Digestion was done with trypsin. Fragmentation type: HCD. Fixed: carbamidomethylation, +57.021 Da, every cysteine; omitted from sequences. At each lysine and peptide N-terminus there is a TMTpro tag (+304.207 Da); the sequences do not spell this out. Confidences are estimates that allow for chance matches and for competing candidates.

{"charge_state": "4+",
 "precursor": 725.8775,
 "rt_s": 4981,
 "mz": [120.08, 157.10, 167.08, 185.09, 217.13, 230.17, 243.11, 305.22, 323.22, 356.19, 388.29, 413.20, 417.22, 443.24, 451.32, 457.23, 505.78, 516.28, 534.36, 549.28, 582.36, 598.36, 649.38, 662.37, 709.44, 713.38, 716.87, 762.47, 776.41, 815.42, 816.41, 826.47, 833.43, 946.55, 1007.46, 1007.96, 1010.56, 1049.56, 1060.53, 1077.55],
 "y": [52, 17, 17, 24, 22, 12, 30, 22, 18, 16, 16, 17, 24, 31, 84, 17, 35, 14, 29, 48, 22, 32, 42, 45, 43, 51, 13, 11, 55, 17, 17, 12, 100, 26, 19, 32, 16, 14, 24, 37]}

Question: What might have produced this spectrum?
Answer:
1. EDLNGPFLNQLETDPSLDM(ox)K (confidence 99%)

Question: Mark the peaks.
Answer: 451.32 y1 | 598.36 y2 | 713.38 y3 | 826.47 y4 | 1010.56 y6 | 505.78 y6²⁺ | 549.28 b2 | 662.37 b3 | 776.41 b4 | 833.43 b5 | 1077.55 b7 | 534.36 y2-CH4SO | 649.38 y3-CH4SO | 762.47 y4-CH4SO | 946.55 y6-CH4SO | 815.42 b5-H2O | 816.41 b5-NH3 | 1060.53 b7-NH3 | 1049.56 a7 | 157.10 PS-CO internal | 167.08 PS-H2O internal | 185.09 PS internal | 243.11 NQ internal | 356.19 LNQ internal | 413.20 DPSL internal | 120.08 F immonium | 305.22 tag ion

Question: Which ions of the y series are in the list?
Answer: y1, y2, y3, y4 and y6.

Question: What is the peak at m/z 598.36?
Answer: It is y2 at m/z 598.36: the last 2 residues (MK), charge 1+.